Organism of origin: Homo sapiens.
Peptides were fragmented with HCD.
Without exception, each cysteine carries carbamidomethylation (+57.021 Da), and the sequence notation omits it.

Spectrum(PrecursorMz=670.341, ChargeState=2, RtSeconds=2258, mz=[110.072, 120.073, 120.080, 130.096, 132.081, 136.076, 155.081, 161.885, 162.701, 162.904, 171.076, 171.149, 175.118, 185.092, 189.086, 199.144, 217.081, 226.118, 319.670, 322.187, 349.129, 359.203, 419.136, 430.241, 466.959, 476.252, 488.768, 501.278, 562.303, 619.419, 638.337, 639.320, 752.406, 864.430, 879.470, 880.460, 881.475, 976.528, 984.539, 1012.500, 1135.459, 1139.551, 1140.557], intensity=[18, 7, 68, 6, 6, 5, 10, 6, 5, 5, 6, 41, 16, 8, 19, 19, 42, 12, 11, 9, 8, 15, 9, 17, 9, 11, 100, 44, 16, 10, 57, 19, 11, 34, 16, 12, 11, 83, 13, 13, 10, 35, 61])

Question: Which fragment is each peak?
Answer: 175.118 -> y1, 359.203 -> y3, 430.241 -> y4, 501.278 -> y5, 638.337 -> y6, 319.670 -> y6++, 879.470 -> y9, 976.528 -> y10, 488.768 -> y10++, 562.303 -> y11++, 217.081 -> b2, 189.086 -> a2, 155.081 -> internal PG, 185.092 -> internal PS, 226.118 -> internal PGA, 322.187 -> internal ALH, 110.072 -> immonium H, 120.080 -> immonium F

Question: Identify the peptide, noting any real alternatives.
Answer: SEFPGALHAAPSR
Chance of being right: 99%
Close rivals: none in contention

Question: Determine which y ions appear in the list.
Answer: y1, y3, y4, y5, y6, y9, y10 and y11.

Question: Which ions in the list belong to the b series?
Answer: b2.

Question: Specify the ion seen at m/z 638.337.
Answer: m/z 638.337 is due to y6, that is, the last 6 residues (HAAPSR), charge 1+.